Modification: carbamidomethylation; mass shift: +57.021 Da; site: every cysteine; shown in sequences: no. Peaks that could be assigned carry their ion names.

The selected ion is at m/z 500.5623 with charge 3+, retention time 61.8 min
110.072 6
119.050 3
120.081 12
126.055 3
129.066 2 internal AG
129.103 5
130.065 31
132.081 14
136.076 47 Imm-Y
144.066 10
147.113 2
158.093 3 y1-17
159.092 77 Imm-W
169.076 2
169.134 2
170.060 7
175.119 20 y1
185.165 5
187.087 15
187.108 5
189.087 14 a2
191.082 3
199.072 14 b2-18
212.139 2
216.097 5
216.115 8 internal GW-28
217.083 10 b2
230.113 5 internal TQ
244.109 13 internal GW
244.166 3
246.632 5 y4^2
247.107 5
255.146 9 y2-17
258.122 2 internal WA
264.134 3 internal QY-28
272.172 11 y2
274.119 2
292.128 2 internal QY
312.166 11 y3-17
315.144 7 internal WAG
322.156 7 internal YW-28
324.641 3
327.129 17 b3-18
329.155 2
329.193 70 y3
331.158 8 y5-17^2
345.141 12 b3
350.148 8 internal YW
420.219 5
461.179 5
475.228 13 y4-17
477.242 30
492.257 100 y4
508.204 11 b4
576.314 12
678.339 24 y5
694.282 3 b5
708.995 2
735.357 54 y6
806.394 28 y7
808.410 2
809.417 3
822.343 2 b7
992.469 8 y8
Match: DTQYWAGWYGPR - confident, 99%
Molecular formula: C71H90N18O19
Monoisotopic mass: 1498.6630 Da
Intensity explained: 75%
Organism: Homo sapiens
Observed mass: 1498.665 Da
Stretches of unproven order: D1-T2

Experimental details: Species: Homo sapiens. Proteolytic enzyme: trypsin. Fragmented by HCD.